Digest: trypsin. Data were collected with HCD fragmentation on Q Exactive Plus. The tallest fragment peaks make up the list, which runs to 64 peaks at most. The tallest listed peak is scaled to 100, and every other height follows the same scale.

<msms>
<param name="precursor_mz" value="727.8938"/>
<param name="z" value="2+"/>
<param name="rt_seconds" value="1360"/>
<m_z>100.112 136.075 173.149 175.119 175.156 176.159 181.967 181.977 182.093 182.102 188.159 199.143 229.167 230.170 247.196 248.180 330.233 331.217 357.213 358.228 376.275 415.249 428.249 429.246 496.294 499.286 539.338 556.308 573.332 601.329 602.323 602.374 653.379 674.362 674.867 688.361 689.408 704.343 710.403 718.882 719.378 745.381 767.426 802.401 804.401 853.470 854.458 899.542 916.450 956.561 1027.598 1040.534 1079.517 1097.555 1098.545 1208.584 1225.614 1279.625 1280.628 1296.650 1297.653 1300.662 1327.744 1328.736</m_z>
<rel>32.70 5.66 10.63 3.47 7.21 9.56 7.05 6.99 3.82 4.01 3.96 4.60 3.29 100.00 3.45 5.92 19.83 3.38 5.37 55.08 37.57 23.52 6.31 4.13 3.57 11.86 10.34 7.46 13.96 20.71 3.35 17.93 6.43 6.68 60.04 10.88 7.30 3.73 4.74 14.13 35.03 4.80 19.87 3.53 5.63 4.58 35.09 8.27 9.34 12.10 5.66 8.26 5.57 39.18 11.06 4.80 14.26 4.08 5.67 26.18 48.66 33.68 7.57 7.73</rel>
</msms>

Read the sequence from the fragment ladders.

Given a precursor m/z of 727.8938 and a charge of 2+, the neutral mass equals 1453.773 Da.

y series read C-terminus first; origin at water plus a proton (19.018):
y1 376.275: +357.257 = K(+229.16)
y2 539.338: +163.063 = Y
y3 653.379: +114.041 = N
y4 710.403: +57.024 = G
y5 767.426: +57.023 = G
y6 854.458: +87.032 = S
y7 1040.534: +186.076 = W
y8 1097.555: +57.021 = G
The gap from the last y ion to the whole peptide (MH+) is 357.23, which corresponds to Q with the terminal +229.16

The b ladder begins at 1.007 (a proton) and is read from the N-terminus:
b1 358.228: +357.221 = Q with the terminal +229.16
b2 415.249: +57.021 = G
b3 601.329: +186.080 = W
b4 688.361: +87.032 = S
b5 745.381: +57.020 = G
b6 802.401: +57.020 = G
b7 916.450: +114.049 = N
b8 1079.517: +163.067 = Y
The last b ion falls 357.25 short of MH+ minus water, which corresponds to K(+229.16)

Spectrum assigned to (tmt)-QGWSGGNYK(tmt) (calc. 1453.772 Da).

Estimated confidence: secure, 99%
Interpreted peaks: 230.170 is whole tag, 358.228 is b1+, 1097.555 is y8+, 376.275 is y1+, 854.458 is y6+, 719.378 is p-NH3++, 415.249 is b2+, 601.329 is b3+, 767.426 is y5+, 330.233 is a1+, 718.882 is p-H2O++, 573.332 is a3+, 688.361 is b4+, 539.338 is y2+, 916.450 is b7+, 1040.534 is y7+, 653.379 is y3+, 136.075 is imm. Y, 1079.517 is b8+, 745.381 is b5+, 710.403 is y4+, 802.401 is b6+